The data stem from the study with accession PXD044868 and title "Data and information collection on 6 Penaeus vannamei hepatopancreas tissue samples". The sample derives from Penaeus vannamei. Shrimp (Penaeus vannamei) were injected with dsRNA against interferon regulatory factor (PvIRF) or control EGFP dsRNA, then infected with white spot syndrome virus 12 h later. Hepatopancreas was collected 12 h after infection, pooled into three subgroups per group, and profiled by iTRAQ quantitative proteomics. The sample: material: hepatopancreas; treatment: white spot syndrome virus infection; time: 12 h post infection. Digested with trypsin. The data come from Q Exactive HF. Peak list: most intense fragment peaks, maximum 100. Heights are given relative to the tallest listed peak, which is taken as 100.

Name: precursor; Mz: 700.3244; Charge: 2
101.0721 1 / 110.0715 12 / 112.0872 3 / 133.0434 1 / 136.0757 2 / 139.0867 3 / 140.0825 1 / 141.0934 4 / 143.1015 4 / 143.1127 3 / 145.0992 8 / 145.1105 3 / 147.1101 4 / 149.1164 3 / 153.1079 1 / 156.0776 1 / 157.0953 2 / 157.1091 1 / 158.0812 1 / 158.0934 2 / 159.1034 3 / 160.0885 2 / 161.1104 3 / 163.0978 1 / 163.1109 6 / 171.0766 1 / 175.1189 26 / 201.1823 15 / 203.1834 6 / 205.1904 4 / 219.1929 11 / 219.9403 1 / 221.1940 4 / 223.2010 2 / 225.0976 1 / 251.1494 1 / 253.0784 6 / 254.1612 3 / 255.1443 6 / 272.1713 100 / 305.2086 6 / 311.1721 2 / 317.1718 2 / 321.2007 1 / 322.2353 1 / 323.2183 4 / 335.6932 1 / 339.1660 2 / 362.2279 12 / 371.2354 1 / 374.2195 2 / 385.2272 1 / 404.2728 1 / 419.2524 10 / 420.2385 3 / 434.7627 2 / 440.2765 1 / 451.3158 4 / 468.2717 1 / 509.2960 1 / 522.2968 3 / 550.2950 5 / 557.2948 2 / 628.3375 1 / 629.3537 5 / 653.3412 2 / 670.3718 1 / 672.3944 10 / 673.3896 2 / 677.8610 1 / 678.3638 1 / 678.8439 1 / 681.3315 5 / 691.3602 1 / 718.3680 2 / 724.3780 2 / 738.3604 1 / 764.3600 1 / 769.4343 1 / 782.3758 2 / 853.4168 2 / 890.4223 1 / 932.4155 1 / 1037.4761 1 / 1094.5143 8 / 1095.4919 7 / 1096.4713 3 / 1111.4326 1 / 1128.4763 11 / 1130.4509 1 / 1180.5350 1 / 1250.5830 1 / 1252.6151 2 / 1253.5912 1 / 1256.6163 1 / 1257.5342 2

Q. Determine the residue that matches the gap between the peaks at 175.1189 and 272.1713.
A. Taking the difference yields 97.0524, in agreement with proline (P), residue mass 97.0528.

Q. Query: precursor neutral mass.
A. With 1.00728 as the proton mass, (m/z − 1.00728) × 2 = 1398.634 Da.

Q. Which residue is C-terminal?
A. Arginine, i.e. R.

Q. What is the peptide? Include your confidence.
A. [iTRAQ8plex]-NMMTAC[Carbamidomethyl]DPR [99%]

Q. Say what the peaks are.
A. 175.1189 -> y1, 272.1713 -> y2, 419.2524 -> b1, 550.2950 -> b2, 681.3315 -> b3, 782.3758 -> b4, 853.4168 -> b5, 1128.4763 -> b7, 157.1091 -> y1-H2O, 158.0934 -> y1-NH3, 254.1612 -> y2-H2O, 255.1443 -> y2-NH3, 764.3600 -> b4-H2O, 1111.4326 -> b7-NH3, 522.2968 -> a2, 653.3412 -> a3, 112.0872 -> imm R-NH3, 133.0434 -> imm C(cam), 305.2086 -> intact tag